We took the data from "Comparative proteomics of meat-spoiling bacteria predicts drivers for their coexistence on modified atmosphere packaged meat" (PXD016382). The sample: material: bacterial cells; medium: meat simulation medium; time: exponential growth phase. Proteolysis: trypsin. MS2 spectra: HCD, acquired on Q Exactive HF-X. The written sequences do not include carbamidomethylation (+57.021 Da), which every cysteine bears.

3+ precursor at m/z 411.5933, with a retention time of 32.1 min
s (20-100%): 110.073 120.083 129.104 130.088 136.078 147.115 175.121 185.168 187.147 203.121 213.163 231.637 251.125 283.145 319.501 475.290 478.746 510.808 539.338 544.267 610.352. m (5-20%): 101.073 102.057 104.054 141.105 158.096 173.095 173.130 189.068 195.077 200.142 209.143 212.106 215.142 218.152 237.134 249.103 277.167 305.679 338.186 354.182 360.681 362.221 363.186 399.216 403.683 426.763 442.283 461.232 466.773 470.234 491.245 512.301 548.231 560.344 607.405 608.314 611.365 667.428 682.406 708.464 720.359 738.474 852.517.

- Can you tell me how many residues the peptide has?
  Residues: 12.

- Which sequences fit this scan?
  LVAPNAKPPVAR, 99%

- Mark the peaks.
  - 158.096: y1-NH3
- 175.121: y1
- 185.168: a2
- 213.163: b2
- 283.145: int(APN)
- 354.182: int(APNA)
- 426.763: y8(2+)
- 442.283: y4
- 466.773: y9-NH3(2+)
- 475.290: y9(2+)
- 510.808: y10(2+)
- 539.338: y5
- 560.344: y11(2+)
- 667.428: y6
- 738.474: y7
- 852.517: y8

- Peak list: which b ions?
  b2.

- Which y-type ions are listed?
  y1, y4, y5, y6, y7, y8, y9, y10 and y11.

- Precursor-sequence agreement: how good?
  Taking 411.5873 as the calculated m/z, the error equals +14.6 ppm.